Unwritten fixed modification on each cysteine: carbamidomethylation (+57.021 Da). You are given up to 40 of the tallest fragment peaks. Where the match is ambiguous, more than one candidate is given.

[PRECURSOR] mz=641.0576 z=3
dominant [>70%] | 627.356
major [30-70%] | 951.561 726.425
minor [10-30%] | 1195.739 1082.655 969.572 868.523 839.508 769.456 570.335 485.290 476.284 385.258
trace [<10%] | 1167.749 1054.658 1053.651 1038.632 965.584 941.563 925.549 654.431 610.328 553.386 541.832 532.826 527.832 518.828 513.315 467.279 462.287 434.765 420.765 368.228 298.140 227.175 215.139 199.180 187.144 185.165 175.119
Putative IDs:
1. LRGILTDVTLLVGGQPLR (confidence 0.99)
PTMs: none | Molecular formula: C86H153N25O24 | Bonds covered: 12 of 17 | Residues whose order the peaks leave open: L1-L5, P16-L17
Matched peaks: 175.119 = y1; 187.144 = int LT-CO; 199.180 = int IL-CO; 215.139 = int LT; 227.175 = int IL; 368.228 = y3-NH3; 385.258 = y3; 434.765 = b8 2+; 476.284 = b9-H2O 2+; 485.290 = b9 2+; 513.315 = y4; 532.826 = b10-H2O 2+; 541.832 = b10 2+; 553.386 = b5; 570.335 = y5; 610.328 = y6-NH3; 627.356 = y6; 654.431 = b6; 726.425 = y7; 769.456 = b7; 839.508 = y8; 868.523 = b8; 951.561 = b9-H2O; 969.572 = b9; 1054.658 = a10; 1082.655 = b10; 1167.749 = a11; 1195.739 = b11

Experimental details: Experimental condition: run type: standard. The spectra were recorded with HCD fragmentation. The sample consists of synthetic peptides.